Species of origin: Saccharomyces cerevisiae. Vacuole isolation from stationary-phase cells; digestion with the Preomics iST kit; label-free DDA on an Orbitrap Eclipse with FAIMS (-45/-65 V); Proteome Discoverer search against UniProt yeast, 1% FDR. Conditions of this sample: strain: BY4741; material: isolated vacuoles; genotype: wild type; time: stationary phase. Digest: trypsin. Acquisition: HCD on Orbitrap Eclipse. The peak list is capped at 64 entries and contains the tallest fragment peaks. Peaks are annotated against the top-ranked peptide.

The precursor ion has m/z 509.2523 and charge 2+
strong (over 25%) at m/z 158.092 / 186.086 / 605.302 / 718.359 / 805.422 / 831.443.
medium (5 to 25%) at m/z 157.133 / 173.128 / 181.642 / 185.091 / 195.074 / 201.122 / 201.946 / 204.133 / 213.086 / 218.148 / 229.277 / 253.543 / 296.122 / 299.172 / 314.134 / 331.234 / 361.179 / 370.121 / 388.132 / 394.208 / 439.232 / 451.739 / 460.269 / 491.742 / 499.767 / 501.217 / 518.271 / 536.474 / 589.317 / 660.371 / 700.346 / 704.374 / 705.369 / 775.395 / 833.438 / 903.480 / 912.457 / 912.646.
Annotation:
- y5, 605.302
- y7, 805.422
- a2, 185.091
- y6, 704.374
- b3-H2O, 296.122
- b3, 314.134
- y7-H2O 2+, 394.208
- y2, 204.133
- y8 2+, 451.739
- y4, 518.271
- b2, 213.086
- b2-H2O, 195.074
Candidate: DPTVSWQGK, probability 0.99
Calculated monoisotopic mass: 1016.4927 Da
Error: -2.6 ppm
Intensity explained: 25%
Protein: Probable ATP-dependent permease (ADP1, P25371)
Location: 316-324
Species: Saccharomyces cerevisiae